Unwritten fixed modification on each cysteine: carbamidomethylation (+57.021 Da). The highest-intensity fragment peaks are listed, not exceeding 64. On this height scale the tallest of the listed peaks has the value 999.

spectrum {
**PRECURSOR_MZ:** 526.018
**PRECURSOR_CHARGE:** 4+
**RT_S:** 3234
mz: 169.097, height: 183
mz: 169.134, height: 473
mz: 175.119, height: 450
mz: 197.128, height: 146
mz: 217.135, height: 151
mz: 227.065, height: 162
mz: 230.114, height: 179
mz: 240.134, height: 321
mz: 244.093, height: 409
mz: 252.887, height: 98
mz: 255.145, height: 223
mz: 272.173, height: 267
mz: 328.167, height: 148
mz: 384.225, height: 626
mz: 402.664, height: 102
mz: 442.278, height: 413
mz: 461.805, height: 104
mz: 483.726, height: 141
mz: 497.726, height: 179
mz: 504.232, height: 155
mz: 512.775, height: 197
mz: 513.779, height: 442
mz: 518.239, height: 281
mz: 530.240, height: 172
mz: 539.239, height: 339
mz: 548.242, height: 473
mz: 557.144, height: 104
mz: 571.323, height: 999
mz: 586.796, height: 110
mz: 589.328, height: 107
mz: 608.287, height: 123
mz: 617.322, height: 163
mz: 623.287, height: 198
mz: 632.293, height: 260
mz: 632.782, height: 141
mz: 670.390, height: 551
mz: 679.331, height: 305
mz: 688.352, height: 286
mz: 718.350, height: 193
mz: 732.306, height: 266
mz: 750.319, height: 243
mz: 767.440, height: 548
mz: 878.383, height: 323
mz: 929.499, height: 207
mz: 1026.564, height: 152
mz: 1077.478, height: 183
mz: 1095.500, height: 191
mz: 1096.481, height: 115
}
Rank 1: ESTHHSAPFTPAAPVEAVPR (confident, 99%)
Modified residues: none
Molecular formula: C93H141N27O29
Theoretical neutral mass: 2100.0389 Da
Matched intensity: 60%
Backbone bonds with an ion: 10 of 19
Protein: Hydroxymethylglutaryl-CoA synthase (BV898_14294, A0A1W0W885)
Protein positions: 444-463
Species: Hypsibius exemplaris
Observed mass: 2100.043 Da
Residues whose order the peaks leave open: E1-A7, P8-F9, P11-A12, A17-V18
Assigned peaks:
int AP 169.097
int PV-CO 169.134
y1+ 175.119
int PV 197.128
int PAA 240.134
y2-NH3+ 255.145
y2+ 272.173
y7++ 384.225
y4+ 442.278
b9++ 497.726
b10-H2O++ 539.239
b10++ 548.242
y5+ 571.323
b12-H2O++ 623.287
b12++ 632.293
y6+ 670.390
b7-H2O+ 732.306
b7+ 750.319
y7+ 767.440
b10-H2O+ 1077.478
b10+ 1095.500

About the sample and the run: Species listed for the study: Ramazzottius varieornatus and Hypsibius exemplaris. Experimental condition: material: storage cells; treatment: starved 48 h. Cleaved with trypsin. Tandem mass spectra were obtained on Orbitrap Exploris 480 by means of HCD fragmentation.